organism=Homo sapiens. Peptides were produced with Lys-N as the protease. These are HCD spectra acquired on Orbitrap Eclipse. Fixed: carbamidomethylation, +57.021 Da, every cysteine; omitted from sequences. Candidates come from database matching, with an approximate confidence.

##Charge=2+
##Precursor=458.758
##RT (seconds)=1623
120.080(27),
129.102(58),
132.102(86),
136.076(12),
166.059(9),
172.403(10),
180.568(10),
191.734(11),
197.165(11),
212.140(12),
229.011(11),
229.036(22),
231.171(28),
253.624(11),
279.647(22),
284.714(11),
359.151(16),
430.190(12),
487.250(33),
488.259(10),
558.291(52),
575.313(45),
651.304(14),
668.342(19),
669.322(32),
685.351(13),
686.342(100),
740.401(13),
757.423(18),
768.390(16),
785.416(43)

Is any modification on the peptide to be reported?
No modifications to list.

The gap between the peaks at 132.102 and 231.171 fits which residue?
The spacing of 99.069 matches valine (V), whose residue mass is 99.068.

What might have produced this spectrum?
  KTQEAQVL [firm, 98%]

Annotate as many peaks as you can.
{"132.102": "y1", "231.171": "y2", "487.250": "b4", "558.291": "b5", "279.647": "b5^2", "686.342": "b6", "785.416": "b7", "212.140": "b2-18", "668.342": "b6-18", "669.322": "b6-17", "768.390": "b7-17", "757.423": "a7", "430.190": "int TQEA"}